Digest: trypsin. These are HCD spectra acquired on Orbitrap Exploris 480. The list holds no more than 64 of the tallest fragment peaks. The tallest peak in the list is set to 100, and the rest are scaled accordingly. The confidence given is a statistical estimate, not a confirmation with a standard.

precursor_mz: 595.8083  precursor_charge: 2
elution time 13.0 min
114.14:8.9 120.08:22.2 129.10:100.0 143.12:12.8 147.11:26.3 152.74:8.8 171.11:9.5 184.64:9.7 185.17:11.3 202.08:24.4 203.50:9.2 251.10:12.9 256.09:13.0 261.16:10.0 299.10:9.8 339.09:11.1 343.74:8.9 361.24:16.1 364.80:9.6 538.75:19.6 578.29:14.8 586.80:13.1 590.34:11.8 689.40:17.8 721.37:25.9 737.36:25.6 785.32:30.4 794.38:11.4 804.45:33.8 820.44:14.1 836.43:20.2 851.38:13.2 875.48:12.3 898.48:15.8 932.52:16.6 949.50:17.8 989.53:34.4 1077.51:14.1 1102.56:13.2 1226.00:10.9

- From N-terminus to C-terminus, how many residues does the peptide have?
  Length: 12 residues.

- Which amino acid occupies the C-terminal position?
  K, lysine.

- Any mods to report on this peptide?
  The answer is no.

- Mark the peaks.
  147.11 (y1+ +K), 361.24 (y3+ +TI), 804.45 (y7+), 875.48 (y8+ +A), 932.52 (y9+ +G), 989.53 (y10+ +G), 202.08 (b2+ +SN), 129.10 (y1-H2O+), 299.10 (b4-NH3+), 586.80 (prec-H2O++)

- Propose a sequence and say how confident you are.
  SNGGASDQITIK
Match confidence: 99%